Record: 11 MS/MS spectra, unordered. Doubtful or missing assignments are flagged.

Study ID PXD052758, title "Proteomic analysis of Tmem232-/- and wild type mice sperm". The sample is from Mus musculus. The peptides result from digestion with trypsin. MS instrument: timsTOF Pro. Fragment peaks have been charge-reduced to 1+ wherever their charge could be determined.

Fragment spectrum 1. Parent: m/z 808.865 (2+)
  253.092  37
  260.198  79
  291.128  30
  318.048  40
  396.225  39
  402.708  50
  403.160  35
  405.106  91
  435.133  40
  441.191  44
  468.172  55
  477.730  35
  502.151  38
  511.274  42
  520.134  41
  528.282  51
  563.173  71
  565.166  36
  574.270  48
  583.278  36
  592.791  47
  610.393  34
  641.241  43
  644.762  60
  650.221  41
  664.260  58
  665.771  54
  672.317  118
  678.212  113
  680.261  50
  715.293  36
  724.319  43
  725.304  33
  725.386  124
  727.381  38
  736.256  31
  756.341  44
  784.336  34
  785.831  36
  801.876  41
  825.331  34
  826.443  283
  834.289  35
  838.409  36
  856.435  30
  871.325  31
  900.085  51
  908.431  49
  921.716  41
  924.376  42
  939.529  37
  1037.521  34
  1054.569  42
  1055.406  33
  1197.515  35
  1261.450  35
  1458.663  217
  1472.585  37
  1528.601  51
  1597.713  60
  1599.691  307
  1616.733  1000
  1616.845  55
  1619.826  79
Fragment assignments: 260.198 y2, 725.386 y6, 826.443 y7, 939.529 y8, 1054.569 y9, 672.317 y11^2+, 1458.663 y12, 563.173 b5, 678.212 b6, 1037.521 y9-NH3, 756.341 y13-H2O^2+, 1616.733 precursor, 405.106 int. DC[Carbamidomethyl]E, 520.134 int. DC[Carbamidomethyl]ED
Rank 1: SADC[Carbamidomethyl]EDITNHN[Deamidated]VLK 0.50; alternatively SADC[Carbamidomethyl]EDITN[Deamidated]HNVLK 0.35
The peaks do not settle the modification site.

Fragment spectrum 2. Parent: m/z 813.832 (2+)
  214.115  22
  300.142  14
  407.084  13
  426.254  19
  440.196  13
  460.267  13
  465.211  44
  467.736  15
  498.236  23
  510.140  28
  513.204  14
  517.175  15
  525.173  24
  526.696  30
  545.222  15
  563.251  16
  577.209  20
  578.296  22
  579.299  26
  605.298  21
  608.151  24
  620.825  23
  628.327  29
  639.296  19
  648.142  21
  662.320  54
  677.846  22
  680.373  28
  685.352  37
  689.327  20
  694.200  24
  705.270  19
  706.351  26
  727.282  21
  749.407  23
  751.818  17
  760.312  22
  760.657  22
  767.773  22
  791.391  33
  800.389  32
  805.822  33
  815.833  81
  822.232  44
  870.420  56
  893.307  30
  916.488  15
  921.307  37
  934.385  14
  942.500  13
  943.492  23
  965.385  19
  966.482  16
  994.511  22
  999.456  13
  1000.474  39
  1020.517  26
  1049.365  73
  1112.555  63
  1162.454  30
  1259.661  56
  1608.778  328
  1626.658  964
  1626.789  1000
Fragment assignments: 465.211 y4, 578.296 y5, 706.351 y6, 1020.517 y9, 510.140 b4, 822.232 b7, 921.307 b8, 1049.365 b9, 1162.454 b10, 689.327 y6-NH3, 893.307 a8, 1626.658 precursor
Rank 1: M[Oxidation]DC[Carbamidomethyl]SD[Dehydrated]SQVQLSC[Carbamidomethyl]AK 0.20; alternatively M[Oxidation]D[Dehydrated]C[Carbamidomethyl]SDSQVQLSC[Carbamidomethyl]AK 0.10; alternatively M[Oxidation]DC[Carbamidomethyl]S[Dehydrated]DSQVQLSC[Carbamidomethyl]AK 0.10
The peaks do not settle the modification site.

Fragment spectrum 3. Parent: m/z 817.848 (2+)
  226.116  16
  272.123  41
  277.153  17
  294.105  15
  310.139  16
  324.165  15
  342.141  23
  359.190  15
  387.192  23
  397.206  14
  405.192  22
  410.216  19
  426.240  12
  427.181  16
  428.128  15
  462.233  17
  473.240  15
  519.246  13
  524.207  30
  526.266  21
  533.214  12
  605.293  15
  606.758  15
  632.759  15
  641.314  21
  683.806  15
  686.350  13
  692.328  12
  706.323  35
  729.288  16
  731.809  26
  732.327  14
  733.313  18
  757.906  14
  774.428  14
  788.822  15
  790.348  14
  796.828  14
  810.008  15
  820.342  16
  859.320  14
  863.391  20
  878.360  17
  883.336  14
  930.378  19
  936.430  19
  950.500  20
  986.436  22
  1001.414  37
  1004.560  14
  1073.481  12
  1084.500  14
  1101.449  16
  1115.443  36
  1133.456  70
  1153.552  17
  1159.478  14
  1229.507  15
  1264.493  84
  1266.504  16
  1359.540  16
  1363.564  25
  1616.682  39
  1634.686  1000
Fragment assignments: 405.192 y3, 706.323 y6, 1133.456 y9, 1264.493 y10, 632.759 y10^2+, 1363.564 y11, 272.123 b3, 1101.449 b10, 1359.540 b12, 1115.443 y9-H2O, 1634.686 precursor
Rank 1: GDVVMFEEATEEEK and a sodium ion in place of a proton (+21.982 Da), position not fixed by the fragments 0.90

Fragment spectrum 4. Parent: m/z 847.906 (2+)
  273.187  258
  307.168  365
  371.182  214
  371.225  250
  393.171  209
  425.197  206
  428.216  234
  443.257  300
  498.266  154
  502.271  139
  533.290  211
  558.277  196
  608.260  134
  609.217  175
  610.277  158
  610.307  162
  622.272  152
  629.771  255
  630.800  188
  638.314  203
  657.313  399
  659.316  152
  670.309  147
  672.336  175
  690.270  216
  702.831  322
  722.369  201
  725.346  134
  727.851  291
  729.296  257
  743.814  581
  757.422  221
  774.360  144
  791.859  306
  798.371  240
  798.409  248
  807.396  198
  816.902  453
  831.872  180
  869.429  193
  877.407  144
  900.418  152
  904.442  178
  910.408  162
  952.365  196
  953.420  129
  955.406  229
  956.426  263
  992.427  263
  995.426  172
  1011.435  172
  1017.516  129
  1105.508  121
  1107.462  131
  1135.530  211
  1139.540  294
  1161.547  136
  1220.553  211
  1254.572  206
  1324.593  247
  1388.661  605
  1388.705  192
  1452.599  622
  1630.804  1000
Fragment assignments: 443.257 y4, 955.406 y8, 1139.540 y10, 1324.593 y12, 428.216 b4, 877.407 b8, 992.427 b9, 1105.508 b10, 610.277 b6-NH3, 722.369 b7-H2O
Rank 1: LEQGQAIDDLM[Oxidation]PAQK, carrying a sodium ion in place of a proton (+21.982 Da) at an undetermined site 0.40

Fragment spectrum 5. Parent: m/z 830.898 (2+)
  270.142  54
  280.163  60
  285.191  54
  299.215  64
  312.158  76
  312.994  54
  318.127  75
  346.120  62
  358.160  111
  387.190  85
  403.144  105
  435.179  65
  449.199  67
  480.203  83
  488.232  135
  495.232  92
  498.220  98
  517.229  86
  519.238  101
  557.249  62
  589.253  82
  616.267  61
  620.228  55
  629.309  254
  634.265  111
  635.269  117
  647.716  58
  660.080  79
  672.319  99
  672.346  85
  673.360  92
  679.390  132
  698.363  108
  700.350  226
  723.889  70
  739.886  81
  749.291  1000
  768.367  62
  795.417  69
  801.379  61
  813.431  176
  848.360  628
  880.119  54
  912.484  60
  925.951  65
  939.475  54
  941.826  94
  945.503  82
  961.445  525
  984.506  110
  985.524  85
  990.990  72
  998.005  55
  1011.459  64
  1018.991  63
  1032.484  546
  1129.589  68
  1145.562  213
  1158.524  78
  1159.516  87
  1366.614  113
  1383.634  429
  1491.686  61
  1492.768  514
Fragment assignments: 519.238 y4, 634.265 y5, 749.291 y6, 848.360 y7, 961.445 y8, 1032.484 y9, 1145.562 y10, 387.190 b4, 629.309 b6, 700.350 b7, 813.431 b8, 498.220 b5-H2O, 795.417 b8-H2O, 346.120 int. TDE, 358.160 int. DEL
Rank 1: GLTDELALVDN[Deamidated]NEEK 0.90; alternatively GLTDELALVDNN[Deamidated]EEK 0.05
The peaks do not settle the modification site.

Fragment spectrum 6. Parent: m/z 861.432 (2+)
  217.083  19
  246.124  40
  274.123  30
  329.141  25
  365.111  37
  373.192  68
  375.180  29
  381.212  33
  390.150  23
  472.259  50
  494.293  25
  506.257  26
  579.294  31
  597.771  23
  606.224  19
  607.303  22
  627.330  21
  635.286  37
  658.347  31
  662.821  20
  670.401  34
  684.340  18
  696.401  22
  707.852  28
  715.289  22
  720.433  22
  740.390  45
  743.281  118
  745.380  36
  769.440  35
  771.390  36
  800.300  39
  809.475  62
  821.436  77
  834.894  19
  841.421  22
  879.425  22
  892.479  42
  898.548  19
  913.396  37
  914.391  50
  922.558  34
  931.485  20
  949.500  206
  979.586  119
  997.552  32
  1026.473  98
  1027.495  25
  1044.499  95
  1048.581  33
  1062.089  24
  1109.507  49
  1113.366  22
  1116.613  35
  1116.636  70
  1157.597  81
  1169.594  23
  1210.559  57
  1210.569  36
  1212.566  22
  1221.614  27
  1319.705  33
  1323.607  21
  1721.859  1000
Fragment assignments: 381.212 y3, 494.293 y4, 696.401 y6, 809.475 y7, 922.558 y8, 979.586 y9, 1116.636 y10, 740.390 y13^2+, 390.150 b3, 606.224 b5, 743.281 b6, 800.300 b7, 913.396 b8, 1026.473 b9, 658.347 y12-NH3^2+, 1109.507 b10-H2O, 1210.559 b11-H2O, 715.289 a6, 1721.859 precursor
Rank 1: C[Pyro-carbamidomethyl]VFSEHGLLTTLAYK 0.75

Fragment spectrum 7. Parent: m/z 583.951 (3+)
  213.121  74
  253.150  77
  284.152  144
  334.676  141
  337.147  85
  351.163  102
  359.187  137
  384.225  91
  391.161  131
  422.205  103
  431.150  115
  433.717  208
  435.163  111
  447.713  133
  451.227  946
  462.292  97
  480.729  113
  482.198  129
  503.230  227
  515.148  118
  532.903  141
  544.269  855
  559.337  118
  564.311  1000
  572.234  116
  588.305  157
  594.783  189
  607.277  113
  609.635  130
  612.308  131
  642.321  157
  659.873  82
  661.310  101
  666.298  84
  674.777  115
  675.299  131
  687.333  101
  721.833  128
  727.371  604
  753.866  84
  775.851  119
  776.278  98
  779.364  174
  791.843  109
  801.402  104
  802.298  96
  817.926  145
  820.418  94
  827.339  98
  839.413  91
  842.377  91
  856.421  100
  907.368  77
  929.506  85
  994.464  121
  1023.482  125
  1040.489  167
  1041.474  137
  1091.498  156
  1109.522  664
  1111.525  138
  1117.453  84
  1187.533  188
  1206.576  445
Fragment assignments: 451.227 y3, 564.311 y4, 727.371 y5, 856.421 y6, 1109.522 y9, 1206.576 y10, 359.187 b3, 544.269 b5, 447.713 b9^2+, 1023.482 b10, 994.464 y8-H2O, 1091.498 y9-H2O, 594.783 y10-H2O^2+, 687.333 y12-H2O^2+, 213.121 b2-NH3, 503.230 b10-H2O^2+, 779.364 b14-H2O^2+, 351.163 int. PPS[Dehydrated]S
Rank 1: KTEQGPPS[Dehydrated]SEYIFER 0.45; alternatively KTEQGPPSS[Dehydrated]EYIFER 0.45
The peaks do not settle the modification site.

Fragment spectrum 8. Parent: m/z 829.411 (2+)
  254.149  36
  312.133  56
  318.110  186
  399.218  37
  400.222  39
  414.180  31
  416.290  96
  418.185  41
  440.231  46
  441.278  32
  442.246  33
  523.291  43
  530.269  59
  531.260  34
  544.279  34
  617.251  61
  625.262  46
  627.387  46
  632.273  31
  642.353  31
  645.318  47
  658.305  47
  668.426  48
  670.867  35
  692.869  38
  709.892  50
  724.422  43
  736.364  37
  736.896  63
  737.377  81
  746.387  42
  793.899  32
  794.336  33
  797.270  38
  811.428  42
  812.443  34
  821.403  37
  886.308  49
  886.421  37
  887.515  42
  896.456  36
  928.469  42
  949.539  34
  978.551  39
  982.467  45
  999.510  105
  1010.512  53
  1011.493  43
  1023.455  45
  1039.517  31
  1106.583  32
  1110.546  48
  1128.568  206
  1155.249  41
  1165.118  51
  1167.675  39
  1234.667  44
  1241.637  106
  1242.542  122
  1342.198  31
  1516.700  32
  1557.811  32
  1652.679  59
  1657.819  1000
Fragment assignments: 416.290 y4, 928.469 y8, 999.510 y9, 1128.568 y10, 1241.637 y11, 670.867 y12^2+, 736.364 y13^2+, 793.899 y14^2+, 318.110 b3, 530.269 b5, 1242.542 b11, 982.467 y9-NH3, 1110.546 y10-H2O, 1657.819 precursor
Rank 1: ADMVIEAVFEDLGVK with a sodium ion in place of a proton (+21.982 Da) (unlocalised) 0.90

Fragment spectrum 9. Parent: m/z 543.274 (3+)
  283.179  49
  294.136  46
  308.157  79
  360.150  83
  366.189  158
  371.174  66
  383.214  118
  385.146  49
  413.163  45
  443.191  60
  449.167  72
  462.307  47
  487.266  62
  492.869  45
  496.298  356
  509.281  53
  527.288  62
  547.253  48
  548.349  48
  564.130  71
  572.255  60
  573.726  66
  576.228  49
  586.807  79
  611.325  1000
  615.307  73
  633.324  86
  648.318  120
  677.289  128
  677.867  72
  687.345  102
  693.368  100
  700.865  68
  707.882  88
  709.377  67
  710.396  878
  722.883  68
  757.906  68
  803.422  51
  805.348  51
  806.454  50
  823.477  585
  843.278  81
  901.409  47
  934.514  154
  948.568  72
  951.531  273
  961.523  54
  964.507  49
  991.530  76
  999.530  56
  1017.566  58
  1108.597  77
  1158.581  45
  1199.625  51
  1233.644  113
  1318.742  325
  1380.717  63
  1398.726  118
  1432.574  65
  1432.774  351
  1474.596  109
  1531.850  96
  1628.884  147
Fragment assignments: 383.214 y3, 496.298 y4, 611.325 y5, 710.396 y6, 823.477 y7, 951.531 y8, 413.163 b4, 576.228 b5, 677.289 b6, 805.348 b7, 366.189 y3-NH3, 693.368 y6-NH3, 806.454 y7-NH3, 934.514 y8-NH3, 648.318 y11-NH3^2+, 901.409 b8-NH3
Rank 1: TDVN[Ammonia-loss]YTQLVDLHAR 0.70

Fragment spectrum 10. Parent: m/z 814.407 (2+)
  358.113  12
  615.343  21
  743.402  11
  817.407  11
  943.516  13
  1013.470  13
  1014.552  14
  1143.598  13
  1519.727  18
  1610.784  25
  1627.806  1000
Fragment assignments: -
Rank 1: no peptide assigned

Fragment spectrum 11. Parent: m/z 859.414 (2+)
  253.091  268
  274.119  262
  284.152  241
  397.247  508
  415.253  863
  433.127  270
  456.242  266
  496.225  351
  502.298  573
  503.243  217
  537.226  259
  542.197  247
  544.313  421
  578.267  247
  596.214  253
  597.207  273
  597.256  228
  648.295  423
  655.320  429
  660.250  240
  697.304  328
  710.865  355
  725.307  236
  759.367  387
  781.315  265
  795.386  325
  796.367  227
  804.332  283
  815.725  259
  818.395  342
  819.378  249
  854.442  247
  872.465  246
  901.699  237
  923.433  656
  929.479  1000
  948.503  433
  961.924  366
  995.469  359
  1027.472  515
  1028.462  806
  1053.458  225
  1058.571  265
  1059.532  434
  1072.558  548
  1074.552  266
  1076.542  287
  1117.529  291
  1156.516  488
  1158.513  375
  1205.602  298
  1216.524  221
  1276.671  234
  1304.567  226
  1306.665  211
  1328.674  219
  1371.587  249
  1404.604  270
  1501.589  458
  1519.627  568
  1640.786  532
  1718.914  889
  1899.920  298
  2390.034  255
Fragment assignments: 502.298 y4, 1027.472 y9, 1156.516 y10, 1404.604 y12, 759.367 y13^2+, 415.253 b4, 1216.524 b11, 872.465 y8-H3PO4, 929.479 y9-H3PO4, 1205.602 y11-H3PO4, 1306.665 y12-H3PO4, 397.247 b4-H2O, 544.313 b5-H2O
Rank 1: SLITFEGGS[Phospho]MIQVQK 0.95